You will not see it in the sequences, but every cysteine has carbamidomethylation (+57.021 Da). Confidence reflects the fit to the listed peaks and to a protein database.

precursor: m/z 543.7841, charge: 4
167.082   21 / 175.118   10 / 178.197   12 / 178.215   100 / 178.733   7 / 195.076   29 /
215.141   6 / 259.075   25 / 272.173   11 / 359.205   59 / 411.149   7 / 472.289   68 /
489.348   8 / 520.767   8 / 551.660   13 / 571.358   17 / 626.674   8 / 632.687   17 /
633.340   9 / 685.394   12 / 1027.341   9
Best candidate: EM[Oxidation]EDTLNHLKFLNVLSPR
ID confidence: 90%
Chemical formula: C95H154N26O30S
Calculated mass: 2171.1045 Da
Precursor error: +1.3 ppm
Intensity explained: 49%
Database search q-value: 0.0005
Neutral mass: 2171.107 Da
What each peak is: 472.289 [y(4)]; 359.205 [y(3)]; 259.075 [b(2)-H2O]; 632.687 [y(16)+++]; 571.358 [y(5)]; 685.394 [y(6)]; 272.173 [y(2)]; 175.118 [y(1)]; 215.141 [internal TL]

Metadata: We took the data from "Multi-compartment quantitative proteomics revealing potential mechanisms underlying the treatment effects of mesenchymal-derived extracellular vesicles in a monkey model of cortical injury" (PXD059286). The sample was obtained from Macaca mulatta. The sample: material: depleted plasma; health: cortical injury of primary motor cortex; time: 14 days after injury (before second infusion). Digestion: trypsin. The spectra come from Orbitrap Fusion Lumos, and fragmentation was by HCD.